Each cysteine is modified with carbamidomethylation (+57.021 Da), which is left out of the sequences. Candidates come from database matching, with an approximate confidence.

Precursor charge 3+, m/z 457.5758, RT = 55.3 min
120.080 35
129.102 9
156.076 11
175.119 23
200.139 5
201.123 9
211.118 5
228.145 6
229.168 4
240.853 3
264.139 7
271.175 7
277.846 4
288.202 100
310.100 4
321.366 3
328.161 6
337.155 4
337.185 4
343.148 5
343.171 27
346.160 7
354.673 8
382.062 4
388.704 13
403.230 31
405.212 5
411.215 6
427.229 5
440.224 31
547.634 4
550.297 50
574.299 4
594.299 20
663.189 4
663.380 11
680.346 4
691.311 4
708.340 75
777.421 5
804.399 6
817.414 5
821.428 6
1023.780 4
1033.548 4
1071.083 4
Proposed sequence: ARDPPGNIFDIR
How sure: very strong, 99%
PTMs: none
Chemical formula: C60H95N19O18
Mass error: -3.4 ppm
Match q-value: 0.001
Neutral mass: 1369.706 Da
Assignments: 120.080 imm. F, 175.119 y1, 211.118 b2-NH3, 228.145 b2, 271.175 y2-NH3, 288.202 y2, 343.171 b3, 346.160 b7-NH3++, 354.673 b7++, 403.230 y3, 411.215 b8++, 440.224 b4, 550.297 y4, 594.299 b6, 663.380 y5, 680.346 a7, 691.311 b7-NH3, 708.340 b7, 777.421 y6, 804.399 b8-NH3, 817.414 y7-NH3, 821.428 b8

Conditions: Taxon: Nitrososphaera viennensis EN76. Recorded for this sample: strain: EN76; material: membrane protein complex (ammonia monooxygenase band); treatment: DSSO cross-linking; medium: freshwater medium with ammonium chloride and pyruvate, continuous culture; extract: DDM membrane extract, BN-PAGE band 7. The digesting enzyme was trypsin. Instrument: Q Exactive HF, HCD.